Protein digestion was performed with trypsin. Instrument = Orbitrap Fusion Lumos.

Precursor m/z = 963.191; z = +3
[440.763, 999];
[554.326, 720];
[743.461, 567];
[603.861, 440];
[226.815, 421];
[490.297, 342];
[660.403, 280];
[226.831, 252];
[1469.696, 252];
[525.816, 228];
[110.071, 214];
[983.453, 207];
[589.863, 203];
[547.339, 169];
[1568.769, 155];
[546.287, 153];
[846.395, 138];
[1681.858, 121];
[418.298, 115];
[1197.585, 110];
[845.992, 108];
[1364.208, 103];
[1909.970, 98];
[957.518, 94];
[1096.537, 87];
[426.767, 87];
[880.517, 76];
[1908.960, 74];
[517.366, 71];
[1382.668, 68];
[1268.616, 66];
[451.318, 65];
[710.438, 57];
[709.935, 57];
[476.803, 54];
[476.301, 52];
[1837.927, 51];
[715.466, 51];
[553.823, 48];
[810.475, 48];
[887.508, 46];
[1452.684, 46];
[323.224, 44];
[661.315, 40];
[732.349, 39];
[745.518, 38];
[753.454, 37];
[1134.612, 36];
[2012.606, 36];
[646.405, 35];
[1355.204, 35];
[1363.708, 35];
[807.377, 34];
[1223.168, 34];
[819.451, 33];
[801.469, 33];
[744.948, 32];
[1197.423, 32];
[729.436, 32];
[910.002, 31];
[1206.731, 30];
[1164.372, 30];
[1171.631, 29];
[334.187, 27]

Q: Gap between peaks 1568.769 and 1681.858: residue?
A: The spacing comes out at 113.089. That corresponds to leucine or isoleucine (L/I), residue mass 113.084.

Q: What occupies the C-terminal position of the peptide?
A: It is arginine (R).

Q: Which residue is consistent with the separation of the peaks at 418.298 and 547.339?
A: It works out to 129.041, which fits glutamate (E) (residue mass 129.043).

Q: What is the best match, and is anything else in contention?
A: (tmtpro)-LEPVHVAGVLVSNATLHNADEIER
Confidence in the match: near certain, 99%

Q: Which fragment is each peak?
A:
- 546.287: y4
- 661.315: y5 +D
- 732.349: y6 +A
- 846.395: y7 +N
- 983.453: y8 +H
- 1096.537: y9 +L
- 1197.585: y10 +T
- 1268.616: y11 +A
- 1382.668: y12 +N
- 1469.696: y13 +S
- 1568.769: y14 +V
- 1681.858: y15 +L
- 1837.927: y17 +GV
- 1908.960: y18 +A
- 418.298: b1 +(tmtpro)-L
- 547.339: b2 +E
- 743.461: b4 +PV
- 880.517: b5 +H
- 440.763: b5 2+
- 490.297: b6 2+ +V
- 525.816: b7 2+ +A
- 554.326: b8 2+ +G
- 603.861: b9 2+ +V
- 660.403: b10 2+ +L
- 709.935: b11 2+ +V
- 753.454: b12 2+ +S
- 810.475: b13 2+ +N
- 845.992: b14 2+ +A
- 1171.631: b20 2+
- 1452.684: y13-NH3
- 801.469: b13-H2O 2+
- 887.508: b15-H2O 2+
- 715.466: a4
- 957.518: precursor-NH3 3+
- 334.187: internal-PVH
- 110.071: imm. H
- 710.438: b11 2+ iso1
- 1909.970: y18 iso1

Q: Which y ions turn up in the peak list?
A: y4, y5, y6, y7, y8, y9, y10, y11, y12, y13, y14, y15, y17 and y18.